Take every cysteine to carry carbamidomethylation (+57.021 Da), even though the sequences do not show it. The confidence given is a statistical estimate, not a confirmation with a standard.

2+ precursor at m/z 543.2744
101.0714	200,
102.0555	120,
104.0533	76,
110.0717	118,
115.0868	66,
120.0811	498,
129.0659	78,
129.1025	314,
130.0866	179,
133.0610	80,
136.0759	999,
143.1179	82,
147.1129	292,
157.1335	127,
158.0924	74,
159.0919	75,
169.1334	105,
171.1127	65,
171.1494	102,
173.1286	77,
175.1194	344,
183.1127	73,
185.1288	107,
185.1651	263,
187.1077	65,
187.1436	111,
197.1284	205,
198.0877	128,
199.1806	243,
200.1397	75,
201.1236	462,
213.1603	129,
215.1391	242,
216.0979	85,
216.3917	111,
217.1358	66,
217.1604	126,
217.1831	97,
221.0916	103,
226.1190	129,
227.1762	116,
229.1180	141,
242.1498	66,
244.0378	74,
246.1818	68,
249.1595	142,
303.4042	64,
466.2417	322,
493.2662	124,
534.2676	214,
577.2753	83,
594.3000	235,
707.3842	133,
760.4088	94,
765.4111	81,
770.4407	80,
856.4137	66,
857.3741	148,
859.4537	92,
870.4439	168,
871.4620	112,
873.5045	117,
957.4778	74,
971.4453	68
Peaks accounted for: 175.1194 (y_1 +R), 466.2417 (y_4 +GFS), 594.3000 (y_5 +Q), 707.3842 (y_6 +L), 870.4439 (y_7 +Y), 957.4778 (y_8 +S), 216.0979 (b_2 +QS), 158.0924 (y_1-NH3), 577.2753 (y_5-NH3), 198.0877 (b_2-H2O), 101.0714 (a_1), 534.2676 (prec-H2O 2+), 120.0811 (imm. F), 136.0759 (imm. Y)
Sequences that fit: {"QSYLQGFSR": "very strong, 99%"}
Mods: none
Molecular formula: C48H72N14O15
Calculated monoisotopic mass: 1084.5302 Da
Mass error: +3.8 ppm
Termini: one end was not made by the enzyme
Order not fixed by the main ion series: G6-S8

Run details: The protease used was trypsin. Fragmentation type: HCD.